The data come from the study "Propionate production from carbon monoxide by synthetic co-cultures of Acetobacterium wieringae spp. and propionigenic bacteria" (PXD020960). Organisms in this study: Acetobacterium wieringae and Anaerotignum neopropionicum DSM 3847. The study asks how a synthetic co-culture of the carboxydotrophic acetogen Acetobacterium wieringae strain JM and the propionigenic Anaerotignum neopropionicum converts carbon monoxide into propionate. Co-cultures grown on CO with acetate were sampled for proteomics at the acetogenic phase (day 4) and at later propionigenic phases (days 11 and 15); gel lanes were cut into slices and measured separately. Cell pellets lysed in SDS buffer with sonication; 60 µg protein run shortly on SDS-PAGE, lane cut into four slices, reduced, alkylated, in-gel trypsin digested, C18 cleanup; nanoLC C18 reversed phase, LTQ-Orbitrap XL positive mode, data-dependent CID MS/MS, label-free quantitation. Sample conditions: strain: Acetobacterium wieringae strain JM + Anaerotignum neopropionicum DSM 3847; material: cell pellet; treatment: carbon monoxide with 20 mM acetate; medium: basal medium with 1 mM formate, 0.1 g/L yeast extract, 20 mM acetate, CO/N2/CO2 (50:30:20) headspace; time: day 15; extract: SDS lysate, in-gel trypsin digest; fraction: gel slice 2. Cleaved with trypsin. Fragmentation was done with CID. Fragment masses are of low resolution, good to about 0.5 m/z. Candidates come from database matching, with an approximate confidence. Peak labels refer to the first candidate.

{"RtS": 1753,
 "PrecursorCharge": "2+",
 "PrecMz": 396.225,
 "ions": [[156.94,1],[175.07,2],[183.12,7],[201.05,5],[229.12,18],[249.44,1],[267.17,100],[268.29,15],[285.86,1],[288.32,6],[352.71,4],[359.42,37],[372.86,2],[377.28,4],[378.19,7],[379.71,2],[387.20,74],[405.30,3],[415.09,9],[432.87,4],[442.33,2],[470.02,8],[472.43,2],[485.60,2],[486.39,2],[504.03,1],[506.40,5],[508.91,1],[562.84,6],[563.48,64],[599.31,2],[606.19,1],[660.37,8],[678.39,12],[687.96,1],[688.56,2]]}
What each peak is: y(1) +R = 175.07; y(2) +L = 288.32; y(3) +A = 359.42; y(4) +F = 506.40; y(5) +G = 563.48; y(6) +D = 678.39; b(2) +LD = 229.12; y(6)-H2O = 660.37; b(4)-H2O = 415.09; b(6)-H2O = 599.31; a(2) = 201.05; a(4) = 405.30; parent-H2O++ = 387.20
Best candidate: LDGFALR
Confidence: 0.99
Mods: none; Chemical formula: C36H58N10O10; Monoisotopic mass: 790.4337 Da; Share of listed intensity explained: 58%; Protein's organism: Acetobacterium wieringae; Order taken from the database: none